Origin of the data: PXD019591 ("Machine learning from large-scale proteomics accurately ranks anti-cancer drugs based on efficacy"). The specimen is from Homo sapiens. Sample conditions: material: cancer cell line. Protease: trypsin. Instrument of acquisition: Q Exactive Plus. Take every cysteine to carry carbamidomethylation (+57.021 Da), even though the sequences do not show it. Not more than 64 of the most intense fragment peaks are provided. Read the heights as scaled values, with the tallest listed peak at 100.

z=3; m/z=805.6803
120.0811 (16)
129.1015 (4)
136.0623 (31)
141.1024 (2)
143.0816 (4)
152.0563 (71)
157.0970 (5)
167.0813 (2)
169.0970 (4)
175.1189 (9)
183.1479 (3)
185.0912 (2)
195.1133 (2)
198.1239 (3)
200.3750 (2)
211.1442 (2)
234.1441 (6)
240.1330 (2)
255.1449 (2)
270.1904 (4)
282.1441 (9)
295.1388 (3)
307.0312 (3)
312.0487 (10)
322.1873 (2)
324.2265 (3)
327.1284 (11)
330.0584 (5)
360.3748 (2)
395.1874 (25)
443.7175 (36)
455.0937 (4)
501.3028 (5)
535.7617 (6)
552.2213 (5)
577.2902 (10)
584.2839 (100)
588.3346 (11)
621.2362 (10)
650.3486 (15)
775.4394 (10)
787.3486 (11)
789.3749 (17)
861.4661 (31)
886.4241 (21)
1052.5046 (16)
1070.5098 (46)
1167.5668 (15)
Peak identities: 175.1189 (y(1)), 577.2902 (y(5)), 789.3749 (y(7)), 395.1874 (y(7)^2+), 886.4241 (y(8)), 443.7175 (y(8)^2+), 1070.5098 (y(10)), 535.7617 (y(10)^2+), 1167.5668 (y(11)), 584.2839 (y(11)^2+), 270.1904 (b(2)), 552.2213 (b(4)), 1052.5046 (y(10)-H2O), 621.2362 (b(5)-H3PO4), 141.1024 (int. AP-CO), 157.0970 (int. PS-CO), 167.0813 (int. PS-H2O), 169.0970 (int. AP), 185.0912 (int. PS), 195.1133 (int. PP), 282.1441 (int. PPS), 120.0811 (immonium F)
Best match: RLS(+79.97)DS(+79.97)PVFDAPPSPPDSLSDR [very likely, 90%]
Chemical formula: C97H153N27O41P2 | Precursor error: -0.1 ppm | Intensity explained: 59% | Protein: mRNA decay activator protein ZFP36L2 (ZFP36L2, P47974) | Precursor neutral mass: 2414.019 Da | Stretches of unproven order: R1-L2, S3-D4, S5-A10, P12-S13, P15-D16, S17-D20